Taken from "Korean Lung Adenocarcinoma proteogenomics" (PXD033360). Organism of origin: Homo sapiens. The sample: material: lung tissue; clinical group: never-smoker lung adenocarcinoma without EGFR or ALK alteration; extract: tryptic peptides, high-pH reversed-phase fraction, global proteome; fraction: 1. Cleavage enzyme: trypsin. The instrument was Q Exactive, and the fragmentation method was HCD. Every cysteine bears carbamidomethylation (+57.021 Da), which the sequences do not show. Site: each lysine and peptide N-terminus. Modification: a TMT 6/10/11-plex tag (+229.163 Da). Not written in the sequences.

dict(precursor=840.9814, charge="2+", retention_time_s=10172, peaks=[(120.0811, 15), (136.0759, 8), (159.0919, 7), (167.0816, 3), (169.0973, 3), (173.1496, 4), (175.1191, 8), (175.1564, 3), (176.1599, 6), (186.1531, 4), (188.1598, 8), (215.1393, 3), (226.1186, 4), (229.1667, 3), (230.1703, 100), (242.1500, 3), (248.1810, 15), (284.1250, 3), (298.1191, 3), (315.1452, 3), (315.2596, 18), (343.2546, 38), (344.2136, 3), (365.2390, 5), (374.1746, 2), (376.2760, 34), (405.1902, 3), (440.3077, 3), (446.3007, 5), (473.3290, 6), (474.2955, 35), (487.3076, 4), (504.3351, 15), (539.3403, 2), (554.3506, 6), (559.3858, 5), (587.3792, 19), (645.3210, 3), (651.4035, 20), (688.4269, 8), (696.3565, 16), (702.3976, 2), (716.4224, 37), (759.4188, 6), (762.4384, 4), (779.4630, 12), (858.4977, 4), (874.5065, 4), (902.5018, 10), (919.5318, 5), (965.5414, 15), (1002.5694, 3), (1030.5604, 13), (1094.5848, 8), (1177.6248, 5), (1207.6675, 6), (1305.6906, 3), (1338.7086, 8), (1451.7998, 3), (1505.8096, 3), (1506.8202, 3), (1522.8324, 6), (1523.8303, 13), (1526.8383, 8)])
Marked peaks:
- y1, 376.2760
- y2, 504.3351
- y3, 651.4035
- y4, 779.4630
- y5, 965.5414
- y6, 1094.5848
- y7, 1207.6675
- y8, 1338.7086
- b1, 343.2546
- b2, 474.2955
- b3, 587.3792
- b4, 716.4224
- b5, 902.5018
- b6, 1030.5604
- b7, 1177.6248
- b8, 1305.6906
- y2-NH3, 487.3076
- y4-NH3, 762.4384
- a1, 315.2596
- a2, 446.3007
- a3, 559.3858
- a4, 688.4269
- a5, 874.5065
- a6, 1002.5694
- WQ internal, 315.1452
- MLE internal, 374.1746
- Imm-F, 120.0811
- Imm-W, 159.0919
- whole tag, 230.1703
Top candidate: LMLEWQFQK
Probability correct: 99%
Monoisotopic mass: 1679.9475 Da | Mass error: +0.5 ppm | Intensity explained: 72% | Bond coverage: 8 of 8 | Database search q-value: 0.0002 | Protein match: Afadin (AFDN, P55196)